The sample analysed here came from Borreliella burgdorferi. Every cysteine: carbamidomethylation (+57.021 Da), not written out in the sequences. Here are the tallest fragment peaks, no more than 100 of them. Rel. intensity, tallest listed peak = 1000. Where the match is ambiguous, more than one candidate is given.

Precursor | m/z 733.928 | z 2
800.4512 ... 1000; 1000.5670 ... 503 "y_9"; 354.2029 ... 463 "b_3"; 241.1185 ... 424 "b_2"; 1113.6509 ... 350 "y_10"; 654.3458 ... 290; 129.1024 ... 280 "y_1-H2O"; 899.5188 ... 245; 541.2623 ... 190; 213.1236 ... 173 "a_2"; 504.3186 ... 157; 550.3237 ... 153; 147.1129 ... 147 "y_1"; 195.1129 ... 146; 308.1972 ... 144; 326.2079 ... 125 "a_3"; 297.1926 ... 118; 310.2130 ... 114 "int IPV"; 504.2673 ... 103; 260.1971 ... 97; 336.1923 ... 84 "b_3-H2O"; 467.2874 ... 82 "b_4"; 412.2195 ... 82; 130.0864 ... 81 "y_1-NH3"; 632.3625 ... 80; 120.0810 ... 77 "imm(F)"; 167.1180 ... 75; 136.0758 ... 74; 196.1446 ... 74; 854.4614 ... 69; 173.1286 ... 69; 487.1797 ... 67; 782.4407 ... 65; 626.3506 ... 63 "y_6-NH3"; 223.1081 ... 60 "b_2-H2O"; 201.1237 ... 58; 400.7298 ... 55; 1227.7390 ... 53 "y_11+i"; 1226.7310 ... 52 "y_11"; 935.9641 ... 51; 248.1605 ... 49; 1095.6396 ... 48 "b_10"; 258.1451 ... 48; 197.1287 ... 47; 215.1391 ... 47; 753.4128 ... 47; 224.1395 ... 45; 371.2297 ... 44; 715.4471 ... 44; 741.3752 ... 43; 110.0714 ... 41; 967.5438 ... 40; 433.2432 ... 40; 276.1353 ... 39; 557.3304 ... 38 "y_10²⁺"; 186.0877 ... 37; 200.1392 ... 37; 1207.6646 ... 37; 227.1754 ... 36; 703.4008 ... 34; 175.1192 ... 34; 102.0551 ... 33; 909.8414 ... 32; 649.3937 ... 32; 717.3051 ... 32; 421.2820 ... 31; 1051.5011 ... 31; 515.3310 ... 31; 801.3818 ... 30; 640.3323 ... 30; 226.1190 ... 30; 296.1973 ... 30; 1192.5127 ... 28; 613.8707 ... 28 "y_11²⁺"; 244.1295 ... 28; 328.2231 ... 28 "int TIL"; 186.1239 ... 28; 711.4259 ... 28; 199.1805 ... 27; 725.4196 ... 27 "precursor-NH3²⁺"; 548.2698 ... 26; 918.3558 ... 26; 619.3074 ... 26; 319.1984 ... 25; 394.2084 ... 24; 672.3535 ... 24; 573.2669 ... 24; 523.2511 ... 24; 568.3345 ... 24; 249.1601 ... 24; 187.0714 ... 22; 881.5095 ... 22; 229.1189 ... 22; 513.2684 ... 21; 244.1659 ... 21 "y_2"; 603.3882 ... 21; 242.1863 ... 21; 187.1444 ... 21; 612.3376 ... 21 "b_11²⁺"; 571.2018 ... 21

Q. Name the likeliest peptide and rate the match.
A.
* [Acetyl]-PTILFIPVDGKPK 90%

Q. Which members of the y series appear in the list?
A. y1, y2, y9, y10 and y11.

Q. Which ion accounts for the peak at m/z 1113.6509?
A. Assignment for m/z 1113.6509: y_10, i.e. the last 10 residues (LFIPVDGKPK), charge 1+.

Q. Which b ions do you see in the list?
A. b2, b3, b4, b10 and b11.